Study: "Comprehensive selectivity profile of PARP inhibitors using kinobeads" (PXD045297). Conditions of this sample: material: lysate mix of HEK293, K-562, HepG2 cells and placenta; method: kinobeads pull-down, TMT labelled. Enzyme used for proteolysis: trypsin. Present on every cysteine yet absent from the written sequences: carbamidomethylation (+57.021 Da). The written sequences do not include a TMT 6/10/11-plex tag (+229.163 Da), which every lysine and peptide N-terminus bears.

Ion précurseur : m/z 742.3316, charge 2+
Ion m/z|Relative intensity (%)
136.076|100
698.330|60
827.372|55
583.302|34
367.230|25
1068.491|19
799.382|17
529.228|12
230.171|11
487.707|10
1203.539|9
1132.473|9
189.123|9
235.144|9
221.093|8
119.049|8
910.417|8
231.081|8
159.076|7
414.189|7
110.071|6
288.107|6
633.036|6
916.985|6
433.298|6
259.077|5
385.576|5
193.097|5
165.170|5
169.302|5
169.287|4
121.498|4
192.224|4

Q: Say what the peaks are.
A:
* 136.08 = imm Y
* 698.33 = b4
* 827.37 = b5
* 583.30 = b3
* 367.23 = b1
* 799.38 = a5
* 529.23 = b7-H2O++
* 230.17 = intact tag
* 487.71 = b6++
* 1132.47 = b8
* 189.12 = y2
* 221.09 = int. GY
* 159.08 = int. TG
* 414.19 = b5++
* 110.07 = imm H
* 193.10 = int. GY-CO

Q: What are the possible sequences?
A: HTDDEM[Oxidation]TGYVA - very high

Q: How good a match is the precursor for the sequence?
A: The calculated m/z comes out at 742.3323, for an error of -0.9 ppm.

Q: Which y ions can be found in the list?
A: y2.